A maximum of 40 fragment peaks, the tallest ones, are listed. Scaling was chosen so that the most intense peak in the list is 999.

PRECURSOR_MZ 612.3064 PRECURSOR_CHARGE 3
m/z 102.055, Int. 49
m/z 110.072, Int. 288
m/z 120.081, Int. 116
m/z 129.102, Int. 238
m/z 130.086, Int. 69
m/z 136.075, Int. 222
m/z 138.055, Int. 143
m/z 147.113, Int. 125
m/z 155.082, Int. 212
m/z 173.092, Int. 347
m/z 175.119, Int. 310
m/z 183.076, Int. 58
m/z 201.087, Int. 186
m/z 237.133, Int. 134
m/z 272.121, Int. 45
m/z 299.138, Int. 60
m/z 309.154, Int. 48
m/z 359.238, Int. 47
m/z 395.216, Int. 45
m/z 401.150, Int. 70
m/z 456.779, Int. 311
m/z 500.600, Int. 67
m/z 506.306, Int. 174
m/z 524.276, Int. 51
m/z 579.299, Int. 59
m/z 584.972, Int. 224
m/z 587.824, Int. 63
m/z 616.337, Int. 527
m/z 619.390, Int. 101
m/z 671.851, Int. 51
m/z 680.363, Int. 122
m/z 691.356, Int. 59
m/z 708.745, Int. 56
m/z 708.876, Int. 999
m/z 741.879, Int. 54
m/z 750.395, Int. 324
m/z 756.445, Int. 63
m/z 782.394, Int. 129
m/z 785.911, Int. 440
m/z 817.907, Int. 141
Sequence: EAAM[+15.9949]GQGFDRHLFALR - 99%
PTMs: oxidation on M4
Calculated mass: 1833.8944 Da
Backbone bonds with an ion: 12 of 15
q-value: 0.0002
From protein: Carnitine O-palmitoyltransferase 2, mitochondrial (CPT2, P23786)
Position in protein: 545-560
Organism: Homo sapiens
Fragment ions: 708.876 [y12^2+], 616.337 [y10^2+], 785.911 [y14-CH4SO^2+], 173.092 [a2], 750.395 [y13-CH4SO^2+], 456.779 [y7^2+], 175.119 [y1], 110.072 [immonium H], 201.087 [b2], 506.306 [y4], 817.907 [y14^2+], 782.394 [y13^2+], 680.363 [y11^2+], 120.081 [immonium F], 619.390 [y5], 401.150 [b4-H2O], 756.445 [y6], 587.824 [y9^2+], 183.076 [b2-H2O], 671.851 [y11-NH3^2+], 102.055 [a1], 359.238 [y3], 272.121 [b3]

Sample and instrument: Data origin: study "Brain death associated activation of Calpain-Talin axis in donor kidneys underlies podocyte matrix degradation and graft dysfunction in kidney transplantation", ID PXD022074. organism=Homo sapiens. Digested with trypsin. The peptides were measured on Q Exactive HF.